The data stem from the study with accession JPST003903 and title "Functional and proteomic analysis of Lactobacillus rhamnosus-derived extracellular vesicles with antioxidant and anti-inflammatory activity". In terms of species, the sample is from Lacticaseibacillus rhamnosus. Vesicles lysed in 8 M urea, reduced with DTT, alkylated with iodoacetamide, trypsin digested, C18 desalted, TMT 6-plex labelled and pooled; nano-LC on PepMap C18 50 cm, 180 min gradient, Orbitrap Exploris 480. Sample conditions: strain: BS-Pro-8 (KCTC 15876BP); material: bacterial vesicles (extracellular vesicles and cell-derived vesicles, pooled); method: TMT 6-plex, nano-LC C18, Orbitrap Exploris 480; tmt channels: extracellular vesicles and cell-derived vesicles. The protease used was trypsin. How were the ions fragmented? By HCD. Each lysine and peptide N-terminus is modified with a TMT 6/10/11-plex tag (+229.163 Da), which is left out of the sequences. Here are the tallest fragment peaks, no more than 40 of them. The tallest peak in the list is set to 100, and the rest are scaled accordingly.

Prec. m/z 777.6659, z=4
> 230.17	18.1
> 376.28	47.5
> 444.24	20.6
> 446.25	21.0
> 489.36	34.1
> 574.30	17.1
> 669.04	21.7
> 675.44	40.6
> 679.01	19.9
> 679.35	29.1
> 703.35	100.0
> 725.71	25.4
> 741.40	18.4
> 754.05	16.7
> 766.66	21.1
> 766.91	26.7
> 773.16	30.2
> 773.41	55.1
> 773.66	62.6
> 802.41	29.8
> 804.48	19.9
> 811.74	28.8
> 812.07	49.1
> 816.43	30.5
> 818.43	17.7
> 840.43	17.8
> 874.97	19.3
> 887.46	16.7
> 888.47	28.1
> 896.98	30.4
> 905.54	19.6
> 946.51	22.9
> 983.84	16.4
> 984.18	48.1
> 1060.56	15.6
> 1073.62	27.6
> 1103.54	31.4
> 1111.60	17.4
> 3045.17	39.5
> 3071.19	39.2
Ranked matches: no confident match
Measured neutral mass: 3106.634 Da